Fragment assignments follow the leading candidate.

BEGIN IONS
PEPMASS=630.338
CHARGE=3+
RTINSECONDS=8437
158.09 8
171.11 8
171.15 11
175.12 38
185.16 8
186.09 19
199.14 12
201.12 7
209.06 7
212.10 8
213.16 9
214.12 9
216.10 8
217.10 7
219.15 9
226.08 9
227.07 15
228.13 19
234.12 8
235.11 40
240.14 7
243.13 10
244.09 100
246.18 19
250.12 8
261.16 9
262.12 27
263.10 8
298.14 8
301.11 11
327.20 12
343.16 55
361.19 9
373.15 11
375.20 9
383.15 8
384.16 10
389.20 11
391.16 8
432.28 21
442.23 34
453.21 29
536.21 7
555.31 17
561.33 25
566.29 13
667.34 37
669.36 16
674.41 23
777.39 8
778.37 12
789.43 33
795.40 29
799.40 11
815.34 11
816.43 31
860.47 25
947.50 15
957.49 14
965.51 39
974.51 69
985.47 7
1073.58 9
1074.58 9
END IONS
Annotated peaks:
mz,ion
246.18,y2 +VK
432.28,y4 +SV
561.33,y5 +E
674.41,y6 +L
789.43,y7 +D
860.47,y8 +A
974.51,y9 +N
1073.58,y10 +V
244.09,b2 +DQ
343.16,b3 +V
442.23,b4 +V
555.31,b5 +L
669.36,b6 +N
816.43,b7 +F
957.49,y9-NH3
226.08,b2-H2O
227.07,b2-NH3
799.40,b7-NH3
216.10,a2
158.09,internal-NA-CO
171.15,internal-VV-CO
185.16,internal-VL-CO
186.09,internal-NA
199.14,internal-VV
213.16,internal-VL
214.12,internal-VN
228.13,internal-QV
234.12,internal-NF-CO
243.13,internal-LE
262.12,internal-NF
301.11,internal-NAD
327.20,internal-QVV
361.19,internal-NFV
375.20,internal-LNF
1074.58,y10 13C
Match: DQVVLNFVNADLESVVK - 99%
Explained intensity: 63%; Backbone bonds with an ion: 13 of 16; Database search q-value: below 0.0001; Protein match: General secretory pathway component, cryptic (gspD, Q1LHW2); Observed mass: 1887.992 Da; Order not fixed by the main ion series: D1-Q2, S14-V15, V16-K17

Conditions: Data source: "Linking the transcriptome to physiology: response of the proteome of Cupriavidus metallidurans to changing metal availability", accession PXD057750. In terms of species, the sample is from Cupriavidus metallidurans CH34. The sample: medium: Tris-buffered mineral salt medium with sodium gluconate. The protease used was trypsin. The fragmentation method was HCD, and the measurements were made on Orbitrap Exploris 480.